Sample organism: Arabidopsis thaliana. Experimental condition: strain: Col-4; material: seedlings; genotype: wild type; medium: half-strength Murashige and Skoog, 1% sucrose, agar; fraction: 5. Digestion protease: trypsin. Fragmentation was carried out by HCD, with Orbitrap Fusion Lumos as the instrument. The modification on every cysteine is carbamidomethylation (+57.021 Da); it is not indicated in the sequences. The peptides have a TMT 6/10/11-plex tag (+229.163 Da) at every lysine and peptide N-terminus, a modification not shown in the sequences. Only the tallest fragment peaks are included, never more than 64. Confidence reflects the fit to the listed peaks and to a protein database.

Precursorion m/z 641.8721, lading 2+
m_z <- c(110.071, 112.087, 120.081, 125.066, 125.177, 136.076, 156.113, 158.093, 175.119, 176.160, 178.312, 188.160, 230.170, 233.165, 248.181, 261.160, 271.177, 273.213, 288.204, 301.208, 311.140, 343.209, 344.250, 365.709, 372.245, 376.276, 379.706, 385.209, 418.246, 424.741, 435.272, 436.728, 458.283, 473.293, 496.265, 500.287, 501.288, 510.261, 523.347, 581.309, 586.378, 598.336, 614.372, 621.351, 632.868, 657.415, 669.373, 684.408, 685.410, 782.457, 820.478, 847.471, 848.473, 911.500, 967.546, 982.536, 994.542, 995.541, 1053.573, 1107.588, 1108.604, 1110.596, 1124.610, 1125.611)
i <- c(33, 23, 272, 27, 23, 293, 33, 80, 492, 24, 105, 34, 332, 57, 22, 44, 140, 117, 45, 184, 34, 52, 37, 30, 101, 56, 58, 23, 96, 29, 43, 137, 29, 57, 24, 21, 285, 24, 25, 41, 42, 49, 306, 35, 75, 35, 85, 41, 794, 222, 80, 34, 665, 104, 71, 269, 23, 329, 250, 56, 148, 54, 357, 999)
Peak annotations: [(112.09, "immonium R-NH3"), (120.08, "immonium F"), (136.08, "immonium Y"), (158.09, "y1-NH3"), (175.12, "y1"), (230.17, "cleaved tag"), (233.17, "internal-FL-CO"), (261.16, "internal-FL"), (271.18, "y2-NH3"), (273.21, "a1"), (288.20, "y2"), (301.21, "b1"), (311.14, "internal-YF"), (344.25, "a2"), (372.25, "b2"), (385.21, "internal-AELA"), (418.25, "y3-NH3"), (435.27, "y3"), (473.29, "a3"), (501.29, "b3"), (581.31, "y4-NH3"), (586.38, "a4"), (598.34, "y4"), (614.37, "b4"), (632.87, "precursor-H2O++"), (657.42, "a5"), (669.37, "y5"), (685.41, "b5"), (782.46, "y6"), (820.48, "a6"), (848.47, "b6"), (911.50, "y7"), (967.55, "a7"), (982.54, "y8"), (995.54, "b7")]
Candidate: AAELAYFLR
Confidence: 0.99
Modified residues: only the fixed ones | Intensity explained: 68% | Bond coverage: 8 of 8 | Protein match: Photosystem I assembly protein Ycf4 (ycf4, P56788) | Position in protein: 170-178 | Neutral mass: 1281.730 Da